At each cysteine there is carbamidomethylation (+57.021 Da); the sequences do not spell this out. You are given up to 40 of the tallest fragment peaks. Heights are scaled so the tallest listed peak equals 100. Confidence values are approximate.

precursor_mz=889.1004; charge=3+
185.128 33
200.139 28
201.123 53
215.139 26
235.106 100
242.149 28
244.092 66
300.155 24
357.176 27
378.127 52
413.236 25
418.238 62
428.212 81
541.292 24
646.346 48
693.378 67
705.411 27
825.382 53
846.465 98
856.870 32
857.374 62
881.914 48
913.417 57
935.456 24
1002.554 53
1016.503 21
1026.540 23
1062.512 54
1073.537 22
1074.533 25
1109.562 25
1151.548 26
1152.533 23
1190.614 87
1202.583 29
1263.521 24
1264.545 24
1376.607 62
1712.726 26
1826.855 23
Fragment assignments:
418.238,y3 +KDR
646.346,y5 +LD
846.465,y7 +TV
1002.554,y9 +GV
1190.614,y11 +GM
1073.537,y19^2+
378.127,b3 +DFD
693.378,y13-NH3^2+
235.106,a2
Best hit: DFDAADEVRDELVGMGVTVLDKDR (prob. 0.90)
Error: +3.5 ppm | Matched intensity: 35% | Bonds covered: 7 of 23 | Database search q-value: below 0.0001 | Protein: Cysteinyl-tRNA ligase anticodon binding domain-containing protein (PANT1444_LOCUS10316, A0A7S0EQ48) | Location: 88-111 | Residues the ladder does not order: D1-D3, D6-V13, G14-M15, G16-V17, T18-V19, L20-D21, K22-R24

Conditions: Sample origin: Phaeocystis antarctica. Peptides were produced with trypsin as the protease. Instrument = Q Exactive.